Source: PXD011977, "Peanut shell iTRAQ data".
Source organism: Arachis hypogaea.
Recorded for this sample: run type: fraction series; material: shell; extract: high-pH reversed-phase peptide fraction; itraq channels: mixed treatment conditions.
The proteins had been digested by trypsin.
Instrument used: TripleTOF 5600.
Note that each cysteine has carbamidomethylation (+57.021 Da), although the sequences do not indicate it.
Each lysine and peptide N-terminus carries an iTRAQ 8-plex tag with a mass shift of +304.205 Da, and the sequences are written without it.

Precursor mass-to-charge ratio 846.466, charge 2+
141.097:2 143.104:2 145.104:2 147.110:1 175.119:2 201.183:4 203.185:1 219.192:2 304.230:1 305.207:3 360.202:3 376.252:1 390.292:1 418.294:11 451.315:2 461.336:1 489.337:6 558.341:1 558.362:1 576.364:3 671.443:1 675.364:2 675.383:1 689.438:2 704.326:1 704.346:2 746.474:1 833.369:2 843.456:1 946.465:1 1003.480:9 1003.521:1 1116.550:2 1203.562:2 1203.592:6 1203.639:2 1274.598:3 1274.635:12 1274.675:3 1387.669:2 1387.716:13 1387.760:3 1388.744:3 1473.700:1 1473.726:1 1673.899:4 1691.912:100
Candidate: LASIGLENTEANR (high)
Mods: only the fixed ones; Formula: C64[13C]7H122N21[15N]O25
Identified fragments:
y1 175.12
y3 360.20
b1 418.29
a2 461.34
b2 489.34
b3-H2O 558.36
b3 576.36
b4-H2O 671.44
b4 689.44
y6 704.33
b5 746.47
y7 833.37
y8 946.47
y9 1003.48
y10 1116.55
y11 1203.59
y12 1274.64
prec 1691.91